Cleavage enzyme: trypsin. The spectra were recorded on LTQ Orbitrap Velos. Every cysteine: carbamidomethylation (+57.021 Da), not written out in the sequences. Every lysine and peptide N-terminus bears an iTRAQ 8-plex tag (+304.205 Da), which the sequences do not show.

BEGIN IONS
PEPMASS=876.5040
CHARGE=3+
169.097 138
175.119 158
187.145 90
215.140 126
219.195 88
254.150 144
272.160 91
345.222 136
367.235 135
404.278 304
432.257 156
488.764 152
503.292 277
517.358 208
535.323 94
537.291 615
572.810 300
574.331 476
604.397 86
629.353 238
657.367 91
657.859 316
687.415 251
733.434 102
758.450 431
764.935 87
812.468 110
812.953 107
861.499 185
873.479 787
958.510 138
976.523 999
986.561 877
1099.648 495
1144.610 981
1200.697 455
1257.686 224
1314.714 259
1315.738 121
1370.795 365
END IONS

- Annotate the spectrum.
  y1 +R at 175.12, y3 +GL at 345.22, y4 +S at 432.26, y5 +A at 503.29, y6 +A at 574.33, y7 +L at 687.42, y8 +A at 758.45, y9 +D at 873.48, y10 +L at 986.56, y11 +I at 1099.65, y12 +T at 1200.70, y14 +GL at 1370.80, b1 +V at 404.28, b2 +L at 517.36, b3 +S at 604.40, b4 +E at 733.43, b5 +Q at 861.50, b6 +D at 976.52, b8 +PA at 1144.61, b9 +L at 1257.69, b10 +G at 1314.71, b6-H2O at 958.51, int. PA at 169.10, int. LT-CO at 187.15, int. LT at 215.14, int. GLT-H2O at 254.15, int. GLT at 272.16

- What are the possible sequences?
    VLSEQDPALGLTILDALAASGLR 99%

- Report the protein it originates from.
  tRNA (guanine(26)-N(2))-dimethyltransferase (PTTT1_LOCUS16618, A0A8J9T3D8), residues 90 to 112.

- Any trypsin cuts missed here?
  Count: 0.